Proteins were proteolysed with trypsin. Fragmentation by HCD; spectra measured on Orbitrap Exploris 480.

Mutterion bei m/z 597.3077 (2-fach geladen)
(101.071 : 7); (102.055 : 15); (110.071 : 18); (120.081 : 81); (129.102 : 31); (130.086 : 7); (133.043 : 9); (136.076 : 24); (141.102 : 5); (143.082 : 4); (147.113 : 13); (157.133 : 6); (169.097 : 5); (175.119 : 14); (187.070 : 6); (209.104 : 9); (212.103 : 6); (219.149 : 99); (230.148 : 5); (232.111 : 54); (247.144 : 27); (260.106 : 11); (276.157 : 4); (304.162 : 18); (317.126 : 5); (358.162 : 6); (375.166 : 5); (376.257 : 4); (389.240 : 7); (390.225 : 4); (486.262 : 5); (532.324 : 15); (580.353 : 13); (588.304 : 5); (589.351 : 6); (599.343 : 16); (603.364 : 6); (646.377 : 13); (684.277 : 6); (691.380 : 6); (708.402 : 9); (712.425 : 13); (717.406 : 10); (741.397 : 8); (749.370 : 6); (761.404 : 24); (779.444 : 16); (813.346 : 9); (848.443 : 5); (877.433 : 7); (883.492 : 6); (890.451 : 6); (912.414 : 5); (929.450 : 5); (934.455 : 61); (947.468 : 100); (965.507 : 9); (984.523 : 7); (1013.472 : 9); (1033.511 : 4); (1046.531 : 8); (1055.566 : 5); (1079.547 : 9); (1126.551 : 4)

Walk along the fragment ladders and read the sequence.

For precursor m/z 597.3077 and charge 2+: neutral mass 1192.601 Da.

The y-ion series, read from the C-terminus, with a start of 19.018 (water plus a proton):
y1 147.113: +128.095 = K
y2 276.157: +129.044 = E
y3 389.240: +113.083 = L/I
y5 589.351: +200.111 = perhaps L/I + S, or T + V (order unknown)
y6 646.377: +57.026 = G
y7 761.404: +115.027 = D
y8 890.451: +129.047 = E
y9 947.468: +57.017 = G
y10 1046.531: +99.063 = V
Taking the last y ion from MH+ leaves 147.08 = F

For the b series, read from the N-terminus and start from a proton (1.007):
b2 247.144: +246.137 = perhaps F + V (order unknown)
b3 304.162: +57.018 = G

Reading, N- to C-terminus: FVGEDG[200.111 Da]LEK (unresolved stretches are given as masses). L stands for leucine or isoleucine, which have the same mass.

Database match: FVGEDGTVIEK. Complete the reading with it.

200.111: TV, 200.116 by calculation
Its calculated mass is 1192.598 Da, and the precursor gives 1192.601.

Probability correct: 0.99
Marked peaks: 147.113 y1, 276.157 y2, 389.240 y3, 589.351 y5, 646.377 y6, 761.404 y7, 890.451 y8, 947.468 y9, 1046.531 y10, 247.144 b2, 304.162 b3, 129.102 y1-H2O, 130.086 y1-NH3, 929.450 y9-H2O, 219.149 a2, 588.304 precursor-H2O 2+, 187.070 int GE, 102.055 E immonium, 120.081 F immonium
Looks chimeric with: C[Carbamidomethyl]VGC[Carbamidomethyl]NAPLFR (2+), giving 175.119 y1, 260.106 b2, 317.126 b3, 532.324 y4, 603.364 y5, 717.406 y6, 877.433 y7, 934.455 y8